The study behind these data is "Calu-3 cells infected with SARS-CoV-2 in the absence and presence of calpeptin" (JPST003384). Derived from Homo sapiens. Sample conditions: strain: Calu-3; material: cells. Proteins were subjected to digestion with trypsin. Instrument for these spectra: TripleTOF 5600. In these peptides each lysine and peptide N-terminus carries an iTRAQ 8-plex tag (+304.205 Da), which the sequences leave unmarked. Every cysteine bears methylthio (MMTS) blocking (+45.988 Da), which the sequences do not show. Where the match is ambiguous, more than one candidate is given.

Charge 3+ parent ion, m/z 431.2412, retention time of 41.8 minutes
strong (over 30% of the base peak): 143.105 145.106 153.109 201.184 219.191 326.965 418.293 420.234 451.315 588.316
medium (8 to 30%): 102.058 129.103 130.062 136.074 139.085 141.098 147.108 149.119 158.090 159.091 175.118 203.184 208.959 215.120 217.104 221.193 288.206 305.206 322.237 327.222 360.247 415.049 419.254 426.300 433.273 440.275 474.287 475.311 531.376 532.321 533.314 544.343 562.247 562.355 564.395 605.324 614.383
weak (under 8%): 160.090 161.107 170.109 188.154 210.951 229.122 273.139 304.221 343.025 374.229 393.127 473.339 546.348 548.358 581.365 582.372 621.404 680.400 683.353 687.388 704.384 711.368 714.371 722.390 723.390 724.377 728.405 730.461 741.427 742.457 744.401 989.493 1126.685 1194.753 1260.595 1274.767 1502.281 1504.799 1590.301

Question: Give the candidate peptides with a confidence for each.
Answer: NEGVNWLR
Probability: 0.99
Next best: none in contention

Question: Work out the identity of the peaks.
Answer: y1-NH3 at 158.090, imm(W) at 159.091, y1 at 175.118, y2 at 288.206, b1 at 419.254, y3 at 474.287, y4 at 588.316, b3 at 605.324, y5 at 687.388, b4 at 704.384, y6 at 744.401

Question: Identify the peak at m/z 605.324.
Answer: The ion observed at m/z 605.324 is b3. It represents the first 3 residues (NEG), charge 1+.

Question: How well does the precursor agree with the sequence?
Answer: By calculation the m/z is 431.2402, which means an error of +2.3 ppm.